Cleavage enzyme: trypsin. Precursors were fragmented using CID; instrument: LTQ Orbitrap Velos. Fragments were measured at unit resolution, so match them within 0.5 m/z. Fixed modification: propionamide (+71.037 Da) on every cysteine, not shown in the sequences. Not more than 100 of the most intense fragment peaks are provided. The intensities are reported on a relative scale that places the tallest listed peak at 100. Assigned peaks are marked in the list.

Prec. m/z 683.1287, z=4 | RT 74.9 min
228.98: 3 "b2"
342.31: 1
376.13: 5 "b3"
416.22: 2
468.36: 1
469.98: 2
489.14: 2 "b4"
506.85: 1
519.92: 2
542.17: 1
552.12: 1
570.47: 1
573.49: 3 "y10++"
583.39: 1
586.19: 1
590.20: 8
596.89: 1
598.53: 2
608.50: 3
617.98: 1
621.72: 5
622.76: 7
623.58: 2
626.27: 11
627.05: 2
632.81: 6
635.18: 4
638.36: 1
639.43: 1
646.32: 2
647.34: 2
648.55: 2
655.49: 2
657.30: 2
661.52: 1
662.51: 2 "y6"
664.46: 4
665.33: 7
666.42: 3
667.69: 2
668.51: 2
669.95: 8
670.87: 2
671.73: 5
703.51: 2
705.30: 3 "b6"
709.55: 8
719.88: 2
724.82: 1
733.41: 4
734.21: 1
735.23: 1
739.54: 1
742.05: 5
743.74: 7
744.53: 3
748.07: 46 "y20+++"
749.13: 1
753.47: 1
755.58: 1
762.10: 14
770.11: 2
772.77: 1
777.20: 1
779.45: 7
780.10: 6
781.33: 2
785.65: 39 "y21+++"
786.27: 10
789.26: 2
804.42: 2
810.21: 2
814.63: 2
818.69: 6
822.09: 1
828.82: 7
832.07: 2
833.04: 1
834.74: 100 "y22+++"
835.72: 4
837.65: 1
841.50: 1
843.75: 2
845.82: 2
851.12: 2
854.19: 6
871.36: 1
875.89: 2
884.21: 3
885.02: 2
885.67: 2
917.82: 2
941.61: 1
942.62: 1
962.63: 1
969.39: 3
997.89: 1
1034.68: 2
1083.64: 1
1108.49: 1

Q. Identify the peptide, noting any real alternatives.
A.
1. DLFLDTEKPLAELVRPVMFVPATK	high, 99%

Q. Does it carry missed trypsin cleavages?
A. Zero missed sites.

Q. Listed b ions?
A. b2, b3, b4 and b6.

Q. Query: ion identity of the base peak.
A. The peak at m/z 834.74 comes from y22+++, that is, the last 22 residues (FLDTEKPLAELVRPVMFVPATK), charge 3+.

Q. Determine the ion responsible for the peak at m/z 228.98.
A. The signal at m/z 228.98 corresponds to b2, namely the first 2 residues (DL), charge 1+.